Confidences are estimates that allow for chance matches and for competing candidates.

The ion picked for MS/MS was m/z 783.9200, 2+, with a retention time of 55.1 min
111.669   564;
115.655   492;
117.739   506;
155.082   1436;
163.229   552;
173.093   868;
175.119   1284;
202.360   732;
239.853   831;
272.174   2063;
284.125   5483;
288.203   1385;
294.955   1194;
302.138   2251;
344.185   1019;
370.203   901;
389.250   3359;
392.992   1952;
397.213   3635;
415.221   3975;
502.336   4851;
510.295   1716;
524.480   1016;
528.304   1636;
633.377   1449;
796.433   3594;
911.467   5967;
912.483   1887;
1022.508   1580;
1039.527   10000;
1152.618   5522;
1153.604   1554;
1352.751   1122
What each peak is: 175.12 -> y(1); 288.20 -> y(2); 389.25 -> y(3); 502.34 -> y(4); 633.38 -> y(5); 796.43 -> y(6); 911.47 -> y(7); 1039.53 -> y(8); 1152.62 -> y(9); 173.09 -> b(2); 302.14 -> b(3); 415.22 -> b(4); 528.30 -> b(5); 1022.51 -> y(8)-NH3; 155.08 -> b(2)-H2O; 284.13 -> b(3)-H2O; 397.21 -> b(4)-H2O; 510.30 -> b(5)-H2O; 344.19 -> internal TEL
Call: ATELLQDYMLTLR
Chance of being right: 99%
Modified residues: none
Elemental formula: C69H115N17O22S
Calculated mass: 1565.8123 Da
Error: +8.4 ppm
Intensity explained: 80%
Bond coverage: 11 of 12
Species: Homo sapiens
Neutral mass: 1565.825 Da

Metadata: Taxon: Homo sapiens. Fragmentation | HCD.